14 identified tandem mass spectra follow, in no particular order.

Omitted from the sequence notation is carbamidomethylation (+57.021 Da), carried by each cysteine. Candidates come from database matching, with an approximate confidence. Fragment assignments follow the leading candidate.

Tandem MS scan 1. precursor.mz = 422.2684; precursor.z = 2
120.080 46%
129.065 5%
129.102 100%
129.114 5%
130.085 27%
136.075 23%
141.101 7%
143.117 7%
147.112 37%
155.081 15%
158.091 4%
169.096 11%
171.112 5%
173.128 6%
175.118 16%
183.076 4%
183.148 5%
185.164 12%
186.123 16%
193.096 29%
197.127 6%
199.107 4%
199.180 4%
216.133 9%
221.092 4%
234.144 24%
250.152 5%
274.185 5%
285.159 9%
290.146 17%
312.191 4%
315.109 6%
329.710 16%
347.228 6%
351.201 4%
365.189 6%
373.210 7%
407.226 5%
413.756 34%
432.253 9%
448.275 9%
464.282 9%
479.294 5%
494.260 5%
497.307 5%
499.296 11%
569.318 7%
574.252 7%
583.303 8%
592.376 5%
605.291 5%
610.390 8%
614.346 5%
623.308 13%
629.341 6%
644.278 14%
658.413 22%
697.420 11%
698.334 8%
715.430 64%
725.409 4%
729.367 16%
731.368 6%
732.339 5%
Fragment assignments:
147.11: y1 +K
234.14: y2 +S
347.23: y3 +I
448.28: y4 +T
658.41: y6 +PL
329.71: y6²⁺
715.43: y7 +G
186.12: b2 +KG
497.31: b5 +PLT
610.39: b6 +I
697.42: b7 +S
129.10: y1-H2O
130.09: y1-NH3
216.13: y2-H2O
169.10: b2-NH3
479.29: b5-H2O
592.38: b6-H2O
413.76: p-NH3²⁺
312.19: int. PLT
Peptide call: KGPLTISK, secure
Explained intensity: 50% | Protein: GBD/FH3 domain-containing protein (frl-1, A0A7R9SVK3) | Protein positions: 288-295 | Species: Caenorhabditis elegans

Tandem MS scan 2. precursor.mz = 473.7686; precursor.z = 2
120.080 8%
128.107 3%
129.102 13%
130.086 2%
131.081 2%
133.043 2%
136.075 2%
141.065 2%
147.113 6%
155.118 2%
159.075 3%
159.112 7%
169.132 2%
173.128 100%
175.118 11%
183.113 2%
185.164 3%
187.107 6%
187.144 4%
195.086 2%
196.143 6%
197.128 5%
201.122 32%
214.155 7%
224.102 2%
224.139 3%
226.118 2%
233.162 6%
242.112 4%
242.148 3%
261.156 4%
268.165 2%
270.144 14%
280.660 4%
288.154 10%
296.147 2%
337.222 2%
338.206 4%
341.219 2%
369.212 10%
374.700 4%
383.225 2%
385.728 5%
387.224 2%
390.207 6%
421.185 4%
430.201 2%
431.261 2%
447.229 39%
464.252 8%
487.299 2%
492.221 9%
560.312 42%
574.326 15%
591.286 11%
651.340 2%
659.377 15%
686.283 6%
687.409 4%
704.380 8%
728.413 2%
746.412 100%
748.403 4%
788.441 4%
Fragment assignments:
175.12: y1 +R
390.21: y4 +GAS
447.23: y5 +G
560.31: y6 +I
280.66: y6²⁺
659.38: y7 +V
746.41: y8 +S
201.12: b2 +TV
288.15: b3 +S
387.22: b4 +V
430.20: y5-NH3
183.11: b2-H2O
270.14: b3-H2O
369.21: b4-H2O
173.13: a2
131.08: int. AS-CO
141.07: int. AS-H2O
159.08: int. AS
159.11: int. VS-CO
187.11: int. VS
Peptide call: TVSVIGGASR, secure
Explained intensity: 68% | Protein: Probable ATP-dependent RNA helicase DDX23 (ddx-23, Q95QN2) | Protein positions: 409-418 | Species: Caenorhabditis elegans

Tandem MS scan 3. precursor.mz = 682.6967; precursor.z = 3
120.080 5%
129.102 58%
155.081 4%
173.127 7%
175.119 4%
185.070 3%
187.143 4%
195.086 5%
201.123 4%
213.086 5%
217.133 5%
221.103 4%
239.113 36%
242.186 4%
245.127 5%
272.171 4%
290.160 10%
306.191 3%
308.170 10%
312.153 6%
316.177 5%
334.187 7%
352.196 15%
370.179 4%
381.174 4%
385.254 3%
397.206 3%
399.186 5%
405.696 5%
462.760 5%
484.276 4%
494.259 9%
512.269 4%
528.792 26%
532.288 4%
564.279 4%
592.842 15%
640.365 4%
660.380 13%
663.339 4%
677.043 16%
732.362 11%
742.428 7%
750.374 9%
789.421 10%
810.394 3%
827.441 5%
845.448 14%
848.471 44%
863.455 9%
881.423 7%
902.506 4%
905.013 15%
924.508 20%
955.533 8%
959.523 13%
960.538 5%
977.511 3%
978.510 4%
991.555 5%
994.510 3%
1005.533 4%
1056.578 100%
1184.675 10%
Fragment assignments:
175.12: y1 +R
385.25: y3 +PL
924.51: y8
462.76: y8²⁺
195.09: b2 +HG
370.18: b7²⁺
810.39: b8 +A
405.70: b8²⁺
881.42: b9 +A
994.51: b10 +L
Peptide call: HGTALCVAALQPEAIEPLR, probable
Explained intensity: 9% | Protein: Small ribosomal subunit protein uS9m (mrps-9, P34388) | Protein positions: 343-361 | Species: Caenorhabditis elegans

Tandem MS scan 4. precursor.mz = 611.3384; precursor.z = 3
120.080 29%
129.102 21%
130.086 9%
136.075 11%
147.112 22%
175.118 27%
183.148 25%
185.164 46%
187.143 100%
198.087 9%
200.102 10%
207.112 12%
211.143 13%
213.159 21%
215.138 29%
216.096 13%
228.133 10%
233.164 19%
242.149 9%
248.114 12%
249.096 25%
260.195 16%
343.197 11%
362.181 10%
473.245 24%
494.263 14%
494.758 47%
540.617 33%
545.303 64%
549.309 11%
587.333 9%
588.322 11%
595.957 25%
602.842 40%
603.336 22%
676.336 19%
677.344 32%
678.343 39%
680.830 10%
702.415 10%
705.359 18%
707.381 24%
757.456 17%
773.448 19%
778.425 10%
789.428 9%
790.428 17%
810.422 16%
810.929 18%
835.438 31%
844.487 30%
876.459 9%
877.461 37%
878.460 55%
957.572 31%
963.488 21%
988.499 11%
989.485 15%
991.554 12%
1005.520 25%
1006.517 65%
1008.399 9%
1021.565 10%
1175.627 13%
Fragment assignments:
147.11: y1 +K
260.20: y2 +L
587.33: y5 +TPE
991.55: y9
1175.63: y11 +PS
588.32: y11²⁺
705.36: y13²⁺ +SM[Oxidation]
810.42: y15²⁺ +PL
540.62: y15³⁺
213.16: b2 +IV
129.10: y1-H2O
130.09: y1-NH3
877.46: y8-NH3
778.43: y15-CH4SO²⁺
185.16: a2
810.93: y15²⁺ iso1
Peptide call: IVPLSM[Oxidation]PSPHAVTPELK, secure
Explained intensity: 22% | Protein: Not3 domain-containing protein (ntl-3, G5EFX8) | Protein positions: 303-319 | Species: Caenorhabditis elegans

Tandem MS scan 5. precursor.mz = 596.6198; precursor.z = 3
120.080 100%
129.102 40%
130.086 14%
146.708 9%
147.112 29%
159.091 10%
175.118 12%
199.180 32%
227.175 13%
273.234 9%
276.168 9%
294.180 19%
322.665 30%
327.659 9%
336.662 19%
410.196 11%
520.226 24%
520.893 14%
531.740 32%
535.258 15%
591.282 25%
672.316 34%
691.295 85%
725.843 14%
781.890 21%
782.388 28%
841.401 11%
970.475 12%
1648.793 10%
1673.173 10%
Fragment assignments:
147.11: y1 +K
294.18: y2 +F
841.40: y7
535.26: b4
672.32: b5 +H
336.66: b5²⁺
410.20: b6²⁺ +F
531.74: b8²⁺ +QD
691.30: b11²⁺ +FGD
129.10: y1-H2O
130.09: y1-NH3
276.17: y2-H2O
725.84: y12-H2O²⁺
327.66: b5-H2O²⁺
120.08: imm(F)
Peptide call: RYQSHFQDFGDIFK, secure
Explained intensity: 63% | Protein: Cohesin subunit scc-3 (scc-3, Q19555) | Protein positions: 894-907 | Species: Caenorhabditis elegans

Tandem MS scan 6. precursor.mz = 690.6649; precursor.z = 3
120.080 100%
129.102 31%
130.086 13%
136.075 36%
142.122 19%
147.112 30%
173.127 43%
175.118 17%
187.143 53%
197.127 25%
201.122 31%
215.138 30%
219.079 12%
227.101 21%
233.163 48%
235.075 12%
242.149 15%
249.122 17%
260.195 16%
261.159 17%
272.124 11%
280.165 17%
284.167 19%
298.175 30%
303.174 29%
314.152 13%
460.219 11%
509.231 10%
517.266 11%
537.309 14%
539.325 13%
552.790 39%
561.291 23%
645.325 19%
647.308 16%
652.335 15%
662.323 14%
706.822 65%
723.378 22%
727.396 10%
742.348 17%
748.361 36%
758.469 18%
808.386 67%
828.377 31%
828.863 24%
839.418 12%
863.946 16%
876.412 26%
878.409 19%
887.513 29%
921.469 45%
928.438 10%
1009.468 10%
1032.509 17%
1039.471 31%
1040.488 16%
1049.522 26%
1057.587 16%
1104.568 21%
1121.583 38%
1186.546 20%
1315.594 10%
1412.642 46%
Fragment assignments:
147.11: y1 +K
284.17: y2 +H
647.31: y5 +SFE
748.36: y6 +T
876.41: y7 +Q
1039.47: y8 +Y
1186.55: y9 +F
1315.59: y10 +E
1412.64: y11 +P
706.82: y11²⁺
742.35: y12²⁺ +A
828.38: y14²⁺ +GD
928.44: y16²⁺ +TV
215.14: b2 +IT
129.10: y1-H2O
130.09: y1-NH3
197.13: b2-H2O
298.18: b3-H2O
187.14: a2
173.13: int. TV-CO
201.12: int. TV
227.10: int. PE
272.12: int. VGD
120.08: imm(F)
136.08: imm(Y)
Peptide call: ITTVGDAPEFYQTSFEHK, secure
Explained intensity: 49% | Protein: Tudor domain-containing protein (rsd-6, Q19491) | Protein positions: 480-497 | Species: Caenorhabditis elegans

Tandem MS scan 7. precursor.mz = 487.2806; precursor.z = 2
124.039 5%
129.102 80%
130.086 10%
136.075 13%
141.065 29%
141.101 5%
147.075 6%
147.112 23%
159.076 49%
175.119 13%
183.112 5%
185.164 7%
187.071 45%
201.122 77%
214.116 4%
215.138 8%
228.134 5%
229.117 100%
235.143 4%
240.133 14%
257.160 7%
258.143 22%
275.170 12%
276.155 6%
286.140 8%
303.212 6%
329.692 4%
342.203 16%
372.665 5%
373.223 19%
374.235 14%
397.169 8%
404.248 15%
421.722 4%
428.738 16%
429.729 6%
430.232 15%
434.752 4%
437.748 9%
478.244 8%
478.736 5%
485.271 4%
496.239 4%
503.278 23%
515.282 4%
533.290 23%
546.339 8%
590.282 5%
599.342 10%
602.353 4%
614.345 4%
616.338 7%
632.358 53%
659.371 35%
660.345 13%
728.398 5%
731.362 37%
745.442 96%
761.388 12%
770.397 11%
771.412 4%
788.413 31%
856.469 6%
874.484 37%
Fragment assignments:
147.11: y1 +K
276.16: y2 +E
404.25: y3 +K
533.29: y4 +E
632.36: y5 +V
745.44: y6 +I
373.22: y6²⁺
874.48: y7 +E
437.75: y7²⁺
229.12: b2 +VE
342.20: b3 +I
129.10: y1-H2O
130.09: y1-NH3
258.14: y2-H2O
515.28: y4-H2O
614.35: y5-H2O
856.47: y7-H2O
428.74: y7-H2O²⁺
201.12: a2
Peptide call: VEIVEKEK, secure
Explained intensity: 54% | Protein: AP-3 complex subunit delta (apd-3, O16637) | Protein positions: 734-741 | Species: Caenorhabditis elegans

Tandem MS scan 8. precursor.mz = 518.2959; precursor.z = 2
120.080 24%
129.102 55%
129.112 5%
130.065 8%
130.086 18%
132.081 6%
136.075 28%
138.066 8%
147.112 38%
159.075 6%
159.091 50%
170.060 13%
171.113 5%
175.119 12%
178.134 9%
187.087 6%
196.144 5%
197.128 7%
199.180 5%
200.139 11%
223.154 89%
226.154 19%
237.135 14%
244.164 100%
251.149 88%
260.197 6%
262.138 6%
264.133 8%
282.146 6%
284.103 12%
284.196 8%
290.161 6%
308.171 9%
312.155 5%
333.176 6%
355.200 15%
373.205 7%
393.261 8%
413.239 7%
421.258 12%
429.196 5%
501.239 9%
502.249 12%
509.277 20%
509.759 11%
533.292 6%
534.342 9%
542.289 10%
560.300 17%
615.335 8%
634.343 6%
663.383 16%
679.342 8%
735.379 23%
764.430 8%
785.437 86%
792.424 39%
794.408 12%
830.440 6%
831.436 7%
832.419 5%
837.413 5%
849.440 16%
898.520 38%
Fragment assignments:
147.11: y1 +K
244.16: y2 +P
373.21: y3 +E
502.25: y4 +E
615.34: y5 +I
785.44: y7 +GI
898.52: y8 +L
251.15: b2 +HL
308.17: b3 +G
421.26: b4 +I
534.34: b5 +I
663.38: b6 +E
792.42: b7 +E
129.10: y1-H2O
130.09: y1-NH3
226.15: y2-H2O
355.20: y3-H2O
290.16: b3-H2O
223.15: a2
393.26: a4
764.43: a7
171.11: int. LG
284.20: int. LGI
413.24: int. GIIE
Peptide call: HLGIIEEPK, secure
Explained intensity: 62% | Protein: Protein-tyrosine-phosphatase (ptpn-22, Q95Y26) | Protein positions: 371-379 | Species: Caenorhabditis elegans

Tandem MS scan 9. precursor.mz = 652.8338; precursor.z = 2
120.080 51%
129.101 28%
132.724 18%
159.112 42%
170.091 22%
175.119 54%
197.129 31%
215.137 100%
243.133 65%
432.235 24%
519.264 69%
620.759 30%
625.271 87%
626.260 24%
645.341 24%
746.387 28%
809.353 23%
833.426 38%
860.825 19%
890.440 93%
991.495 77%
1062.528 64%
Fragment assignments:
175.12: y1 +R
432.24: y3 +WA
519.26: y4 +S
746.39: y6 +NI
833.43: y7 +S
890.44: y8 +G
991.50: y9 +T
1062.53: y10 +A
243.13: b2 +EL
215.14: a2
Peptide call: ELATGSNISWAR, secure
Explained intensity: 60% | Protein: DUF3453 domain-containing protein (symk-1, O16929) | Protein positions: 188-199 | Species: Caenorhabditis elegans

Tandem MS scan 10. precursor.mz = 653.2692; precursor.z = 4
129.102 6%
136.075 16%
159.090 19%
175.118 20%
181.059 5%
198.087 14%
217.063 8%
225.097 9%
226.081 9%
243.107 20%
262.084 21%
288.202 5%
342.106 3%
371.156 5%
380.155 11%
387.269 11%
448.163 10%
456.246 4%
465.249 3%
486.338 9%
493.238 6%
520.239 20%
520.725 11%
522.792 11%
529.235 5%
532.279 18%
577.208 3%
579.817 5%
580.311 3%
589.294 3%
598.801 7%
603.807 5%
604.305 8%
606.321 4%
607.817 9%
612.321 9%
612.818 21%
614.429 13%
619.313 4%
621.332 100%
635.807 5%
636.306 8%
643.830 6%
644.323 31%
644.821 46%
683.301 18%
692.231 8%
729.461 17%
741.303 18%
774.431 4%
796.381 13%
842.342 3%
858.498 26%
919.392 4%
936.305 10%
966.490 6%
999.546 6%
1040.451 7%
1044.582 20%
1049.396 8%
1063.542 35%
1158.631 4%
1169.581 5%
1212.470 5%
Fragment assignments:
175.12: y1 +R
529.24: y4 +GCH
741.30: y6 +PD
371.16: y6²⁺
842.34: y7 +T
1040.45: y9 +PT
520.73: y9²⁺
692.23: b5
936.31: b7 +ED
1049.40: b8 +L
1212.47: b9 +Y
136.08: imm(Y)
159.09: imm(W)
Peptide call: KCDQCEDLYWGDPTTPDGCHR, probable
Explained intensity: 17% | Protein: Laminin subunit beta-1 (lam-1, O44565) | Protein positions: 1125-1145 | Species: Caenorhabditis elegans

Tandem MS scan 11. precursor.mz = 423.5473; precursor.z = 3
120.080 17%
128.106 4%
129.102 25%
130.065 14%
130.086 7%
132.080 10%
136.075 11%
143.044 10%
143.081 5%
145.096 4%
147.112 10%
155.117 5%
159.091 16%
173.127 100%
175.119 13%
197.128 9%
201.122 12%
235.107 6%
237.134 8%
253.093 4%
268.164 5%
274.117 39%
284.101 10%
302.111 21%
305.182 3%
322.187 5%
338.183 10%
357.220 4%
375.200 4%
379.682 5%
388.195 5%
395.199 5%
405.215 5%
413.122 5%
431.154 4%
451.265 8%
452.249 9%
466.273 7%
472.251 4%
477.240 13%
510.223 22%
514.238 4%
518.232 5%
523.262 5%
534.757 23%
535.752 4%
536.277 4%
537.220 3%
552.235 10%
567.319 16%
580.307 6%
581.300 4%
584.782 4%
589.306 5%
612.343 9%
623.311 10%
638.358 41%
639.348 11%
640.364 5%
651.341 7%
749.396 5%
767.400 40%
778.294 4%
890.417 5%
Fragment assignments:
147.11: y1 +K
466.27: y3 +YR
567.32: y4 +T
638.36: y5 +A
767.40: y6 +E
477.24: y7²⁺ +W
534.76: y8²⁺ +D
201.12: b2 +TV
129.10: y1-H2O
130.09: y1-NH3
749.40: y6-H2O
375.20: y6-H2O²⁺
173.13: a2
274.12: int. DW-CO
302.11: int. DW
431.15: int. DWE
136.08: imm(Y)
159.09: imm(W)
Peptide call: TVDWEATYRK, secure
Explained intensity: 55% | Protein: Serine/threonine-protein kinase akt-1 (akt-1, Q17941) | Protein positions: 452-461 | Species: Caenorhabditis elegans

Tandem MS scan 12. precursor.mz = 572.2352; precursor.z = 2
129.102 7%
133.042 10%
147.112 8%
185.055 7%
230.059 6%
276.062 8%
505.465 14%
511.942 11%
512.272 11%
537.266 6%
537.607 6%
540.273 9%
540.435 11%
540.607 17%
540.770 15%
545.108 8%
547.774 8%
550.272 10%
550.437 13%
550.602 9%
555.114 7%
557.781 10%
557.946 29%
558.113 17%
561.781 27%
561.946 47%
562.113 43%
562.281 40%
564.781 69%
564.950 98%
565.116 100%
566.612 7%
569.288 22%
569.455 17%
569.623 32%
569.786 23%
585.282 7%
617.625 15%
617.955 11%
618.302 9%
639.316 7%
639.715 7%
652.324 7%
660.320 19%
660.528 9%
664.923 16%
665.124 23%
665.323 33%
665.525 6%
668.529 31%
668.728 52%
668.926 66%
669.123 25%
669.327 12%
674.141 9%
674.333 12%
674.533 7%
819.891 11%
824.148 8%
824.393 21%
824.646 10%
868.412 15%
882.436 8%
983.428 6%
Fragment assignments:
147.11: y1 +K
652.32: y6
983.43: y9 +DSE
276.06: b2 +CD
129.10: y1-H2O
133.04: a1
Peptide call: CDSETDFAAK, probable
Explained intensity: 4% | Protein: MItoGuArdin homolog (miga-1, Q21096) | Protein positions: 267-276 | Species: Caenorhabditis elegans

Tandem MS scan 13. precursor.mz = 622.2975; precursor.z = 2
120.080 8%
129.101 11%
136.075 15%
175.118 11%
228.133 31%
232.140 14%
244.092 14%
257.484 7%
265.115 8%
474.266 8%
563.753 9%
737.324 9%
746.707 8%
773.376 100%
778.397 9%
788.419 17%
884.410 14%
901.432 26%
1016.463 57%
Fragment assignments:
175.12: y1 +R
232.14: y2 +G
474.27: y4 +EI
773.38: y7 +PSD
901.43: y8 +Q
1016.46: y9 +D
228.13: b2 +VQ
884.41: y8-NH3
563.75: y10-H2O²⁺
244.09: int. QD
Peptide call: VQDQPSDEIGR, secure
Explained intensity: 76% | Protein: DUF1308 domain-containing protein (CELE_F33G12.3, Q19987) | Protein positions: 326-336 | Species: Caenorhabditis elegans

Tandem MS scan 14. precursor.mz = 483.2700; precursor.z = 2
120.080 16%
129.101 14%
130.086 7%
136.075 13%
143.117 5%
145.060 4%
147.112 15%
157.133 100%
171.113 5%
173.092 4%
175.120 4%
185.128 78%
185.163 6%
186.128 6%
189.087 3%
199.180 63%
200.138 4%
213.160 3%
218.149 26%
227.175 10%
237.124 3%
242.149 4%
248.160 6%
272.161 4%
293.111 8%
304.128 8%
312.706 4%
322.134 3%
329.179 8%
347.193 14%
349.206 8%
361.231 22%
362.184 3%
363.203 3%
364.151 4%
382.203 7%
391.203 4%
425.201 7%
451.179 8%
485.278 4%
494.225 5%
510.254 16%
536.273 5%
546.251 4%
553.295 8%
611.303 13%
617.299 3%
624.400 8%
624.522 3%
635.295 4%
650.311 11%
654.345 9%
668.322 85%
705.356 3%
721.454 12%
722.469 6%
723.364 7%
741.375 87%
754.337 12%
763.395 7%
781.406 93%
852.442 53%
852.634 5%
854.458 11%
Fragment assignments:
147.11: y1 +K
218.15: y2 +A
347.19: y3 +E
510.25: y4 +Y
611.30: y5 +T
668.32: y6 +G
781.41: y7 +L
391.20: y7²⁺
852.44: y8 +A
185.13: b2 +LA
129.10: y1-H2O
130.09: y1-NH3
200.14: y2-H2O
329.18: y3-H2O
650.31: y6-H2O
763.40: y7-H2O
382.20: y7-H2O²⁺
157.13: a2
143.12: int. LG-CO
171.11: int. LG
242.15: int. ALG
272.16: int. LGT
293.11: int. YE
364.15: int. YEA
451.18: int. GTYE
136.08: imm(Y)
186.13: b2 iso1
Peptide call: LALGTYEAK, secure
Explained intensity: 62% | Protein: NADP-dependent oxidoreductase domain-containing protein (C01G5.5, Q17568) | Protein positions: 13-21 | Species: Caenorhabditis elegans

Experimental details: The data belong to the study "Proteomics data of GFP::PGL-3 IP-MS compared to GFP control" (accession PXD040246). The biological material was derived from Caenorhabditis elegans. Sample conditions: material: embryos; treatment: heat stress (26 °C); extract: GFP-Trap immunoprecipitation. Cleavage enzyme: trypsin. Instrument = Orbitrap Exploris 480; fragmentation = HCD.